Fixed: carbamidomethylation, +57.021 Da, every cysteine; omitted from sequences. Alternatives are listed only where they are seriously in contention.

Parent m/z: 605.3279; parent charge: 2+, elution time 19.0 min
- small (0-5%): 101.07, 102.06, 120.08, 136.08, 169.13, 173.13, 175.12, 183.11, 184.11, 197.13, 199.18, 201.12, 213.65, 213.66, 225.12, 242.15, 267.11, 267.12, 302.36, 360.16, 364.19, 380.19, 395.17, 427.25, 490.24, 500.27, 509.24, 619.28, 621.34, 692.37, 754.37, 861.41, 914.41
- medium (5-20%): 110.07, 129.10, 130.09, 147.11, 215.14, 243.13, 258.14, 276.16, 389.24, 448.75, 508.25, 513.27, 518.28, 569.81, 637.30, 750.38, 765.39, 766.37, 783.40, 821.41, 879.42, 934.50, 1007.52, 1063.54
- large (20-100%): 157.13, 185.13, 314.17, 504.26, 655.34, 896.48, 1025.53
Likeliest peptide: AIELQHELEK 99%
Modified residues: none
Monoisotopic mass: 1208.6401 Da
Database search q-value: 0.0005
Neutral mass: 1208.641 Da
Stretches of unproven order: none
Marked peaks: 101.07 -> immonium Q, 102.06 -> immonium E, 110.07 -> immonium H, 129.10 -> y1-H2O+, 130.09 -> y1-NH3+, 147.11 -> y1+, 157.13 -> a2+, 185.13 -> b2+, 215.14 -> IE-CO internal, 225.12 -> IE-H2O internal, 242.15 -> LQ internal, 243.13 -> IE internal, 258.14 -> y2-H2O+, 267.11 -> HE internal, 276.16 -> y2+, 314.17 -> b3+, 380.19 -> HEL internal, 389.24 -> y3+, 395.17 -> QHE internal, 427.25 -> b4+, 448.75 -> y7++, 500.27 -> y4-H2O+, 504.26 -> y8-H2O++, 508.25 -> ELQH internal, 509.24 -> HELE internal, 513.27 -> y8++, 518.28 -> y4+, 569.81 -> y9++, 655.34 -> y5+, 692.37 -> b6+, 765.39 -> y6-H2O+, 766.37 -> y6-NH3+, 783.40 -> y6+, 821.41 -> b7+, 896.48 -> y7+, 934.50 -> b8+, 1007.52 -> y8-H2O+, 1025.53 -> y8+, 1063.54 -> b9+

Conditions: The sample analysed here came from Legionella pneumophila. The digestion used trypsin. Instrument: Q Exactive (fragmentation by HCD).